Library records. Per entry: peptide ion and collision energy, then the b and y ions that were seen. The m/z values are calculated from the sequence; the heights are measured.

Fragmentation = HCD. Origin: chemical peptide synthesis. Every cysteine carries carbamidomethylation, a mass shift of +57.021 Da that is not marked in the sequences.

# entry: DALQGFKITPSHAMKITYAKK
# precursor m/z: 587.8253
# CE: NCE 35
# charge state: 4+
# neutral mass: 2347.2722
| # | m/z | intensity | label |
| :-: | :-: | :-: | :-: |
| 1 | 147.113 | 100 | y1 |
| 2 | 187.071 | 67 | b2 |
| 3 | 275.208 | 56 | y2 |
| 4 | 300.155 | 24 | b3 |
| 5 | 346.245 | 11 | y3 |
| 6 | 426.271 | 3 | y7++ |
| 7 | 428.214 | 3 | b4 |
| 8 | 458.924 | 4 | y12+++ |
| 9 | 487.769 | 3 | b9++ |
| 10 | 509.308 | 11 | y4 |
| 11 | 527.310 | 8 | y9++ |
| 12 | 530.301 | 3 | y14+++ |
| 13 | 572.999 | 7 | y15+++ |
| 14 | 579.811 | 8 | b11++ |
| 15 | 595.839 | 15 | y10++ |
| 16 | 610.356 | 16 | y5 |
| 17 | 632.304 | 4 | b6 |
| 18 | 639.355 | 8 | y11++ |
| 19 | 641.029 | 16 | y17+++ |
| 20 | 683.715 | 9 | y18+++ |
| 21 | 687.882 | 48 | y12++ |
| 22 | 721.410 | 25 | y19+++ |
| 23 | 723.440 | 13 | y6 |
| 24 | 738.406 | 23 | y13++ |
| 25 | 760.399 | 5 | b7 |
| 26 | 794.948 | 12 | y14++ |
| 27 | 851.535 | 7 | y7 |
| 28 | 858.995 | 5 | y15++ |
| 29 | 873.483 | 4 | b8 |
| 30 | 932.529 | 3 | y16++ |
| 31 | 961.040 | 5 | y17++ |
| 32 | 982.575 | 8 | y8 |
| 33 | 1053.613 | 7 | y9 |

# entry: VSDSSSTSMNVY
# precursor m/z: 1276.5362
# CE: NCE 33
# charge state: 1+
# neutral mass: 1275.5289
| # | m/z | intensity | label |
| :-: | :-: | :-: | :-: |
| 1 | 187.108 | 40 | b2 |
| 2 | 302.135 | 33 | b3 |
| 3 | 389.167 | 90 | b4 |
| 4 | 476.199 | 79 | b5 |
| 5 | 563.231 | 58 | b6 |
| 6 | 664.278 | 30 | b7 |
| 7 | 751.310 | 27 | b8 |
| 8 | 882.351 | 37 | b9 |
| 9 | 996.394 | 100 | b10 |
| 10 | 1095.462 | 93 | b11 |

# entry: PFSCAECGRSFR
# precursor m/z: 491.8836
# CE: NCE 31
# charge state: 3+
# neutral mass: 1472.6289
| # | m/z | intensity | label |
| :-: | :-: | :-: | :-: |
| 1 | 175.119 | 6 | y1 |
| 2 | 245.128 | 8 | b2 |
| 3 | 332.160 | 2 | b3 |
| 4 | 391.690 | 5 | y6++ |
| 5 | 409.219 | 2 | y3 |
| 6 | 456.211 | 2 | y7++ |
| 7 | 563.228 | 2 | b5 |
| 8 | 571.745 | 13 | y9++ |
| 9 | 615.261 | 100 | y10++ |
| 10 | 688.795 | 82 | y11++ |

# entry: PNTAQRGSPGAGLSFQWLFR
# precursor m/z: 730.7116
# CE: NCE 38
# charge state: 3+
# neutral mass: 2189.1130
| # | m/z | intensity | label |
| :-: | :-: | :-: | :-: |
| 1 | 175.119 | 100 | y1 |
| 2 | 212.103 | 41 | b2 |
| 3 | 313.151 | 6 | b3 |
| 4 | 322.187 | 26 | y2 |
| 5 | 384.188 | 23 | b4 |
| 6 | 435.271 | 21 | y3 |
| 7 | 547.771 | 7 | b12++ |
| 8 | 604.313 | 6 | b13++ |
| 9 | 621.351 | 42 | y4 |
| 10 | 668.347 | 5 | b6 |
| 11 | 749.409 | 28 | y5 |
| 12 | 896.478 | 42 | y6 |
| 13 | 939.492 | 17 | y17++ |
| 14 | 983.510 | 72 | y7 |
| 15 | 990.016 | 24 | y18++ |
| 16 | 1037.512 | 7 | b11 |
| 17 | 1047.037 | 30 | y19++ |
| 18 | 1094.534 | 25 | b12 |
| 19 | 1096.594 | 16 | y8 |
| 20 | 1153.615 | 31 | y9 |
| 21 | 1281.674 | 16 | y11 |